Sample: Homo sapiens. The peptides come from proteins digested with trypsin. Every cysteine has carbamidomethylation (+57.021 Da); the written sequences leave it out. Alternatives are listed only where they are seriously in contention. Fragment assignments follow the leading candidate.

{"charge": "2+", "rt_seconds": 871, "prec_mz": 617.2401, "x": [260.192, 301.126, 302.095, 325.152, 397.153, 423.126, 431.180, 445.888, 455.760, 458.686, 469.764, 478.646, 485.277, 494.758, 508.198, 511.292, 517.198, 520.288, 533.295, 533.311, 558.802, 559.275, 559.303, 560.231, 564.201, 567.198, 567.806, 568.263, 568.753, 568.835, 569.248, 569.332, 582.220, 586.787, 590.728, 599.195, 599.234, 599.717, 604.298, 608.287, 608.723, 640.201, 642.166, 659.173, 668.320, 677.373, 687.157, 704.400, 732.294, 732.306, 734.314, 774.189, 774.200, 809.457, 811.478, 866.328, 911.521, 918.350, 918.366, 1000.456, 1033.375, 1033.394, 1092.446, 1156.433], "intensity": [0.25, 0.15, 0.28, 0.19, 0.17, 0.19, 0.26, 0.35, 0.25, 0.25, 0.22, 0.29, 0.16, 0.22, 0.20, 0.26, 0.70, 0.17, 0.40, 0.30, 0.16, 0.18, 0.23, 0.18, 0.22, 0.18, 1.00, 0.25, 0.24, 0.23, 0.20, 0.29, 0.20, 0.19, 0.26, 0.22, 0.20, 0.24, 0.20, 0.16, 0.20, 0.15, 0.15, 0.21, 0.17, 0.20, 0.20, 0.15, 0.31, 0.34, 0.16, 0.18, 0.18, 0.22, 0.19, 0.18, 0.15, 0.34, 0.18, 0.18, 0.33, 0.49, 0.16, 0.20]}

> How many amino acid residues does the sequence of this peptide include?
Residue count: 10.

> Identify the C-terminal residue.
The residue is lysine (K).

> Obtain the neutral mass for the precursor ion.
That works out to 1232.466 Da: (m/z − 1.00728) × 2.

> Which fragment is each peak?
m/z 260.192: y2
m/z 431.180: y6++
m/z 508.198: y8-H2O++
m/z 517.198: y8++
m/z 599.195: b6-NH3
m/z 608.723: precursor-NH3++
m/z 732.294: y5
m/z 918.366: y7
m/z 1033.394: y8

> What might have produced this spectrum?
  AEDGENY[Phospho]DIK (prob. 99%)

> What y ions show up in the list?
y2, y5, y6, y7 and y8.